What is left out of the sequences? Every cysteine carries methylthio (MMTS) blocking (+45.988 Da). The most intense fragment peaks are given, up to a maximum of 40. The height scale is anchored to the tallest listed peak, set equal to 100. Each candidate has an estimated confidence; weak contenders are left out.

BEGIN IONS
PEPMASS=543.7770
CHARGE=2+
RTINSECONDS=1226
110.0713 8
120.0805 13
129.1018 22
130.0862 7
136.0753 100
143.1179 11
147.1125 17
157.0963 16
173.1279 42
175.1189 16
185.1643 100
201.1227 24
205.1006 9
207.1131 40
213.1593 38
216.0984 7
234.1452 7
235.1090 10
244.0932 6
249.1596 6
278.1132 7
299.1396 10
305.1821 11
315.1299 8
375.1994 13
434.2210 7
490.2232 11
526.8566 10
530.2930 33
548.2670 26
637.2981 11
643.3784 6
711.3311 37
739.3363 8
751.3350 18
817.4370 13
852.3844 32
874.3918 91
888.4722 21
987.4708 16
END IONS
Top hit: VLYYNEASK - 99%
Modified residues: none; Precursor error: +0.1 ppm; Cleavages seen: 8 of 8; Precursor neutral mass: 1085.539 Da; Order taken from the database: none
Assignments:
129.10,y1-H2O
130.09,y1-NH3
136.08,Y immonium
147.11,y1
185.16,a2
213.16,b2
216.10,internal NE-CO
234.15,y2
244.09,internal NE
278.11,internal YN
305.18,y3
315.13,internal NEA
434.22,y4
548.27,y5
711.33,y6
874.39,y7
987.47,y8

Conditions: enzyme=trypsin. Fragmentation by HCD; spectra measured on Orbitrap Exploris 480.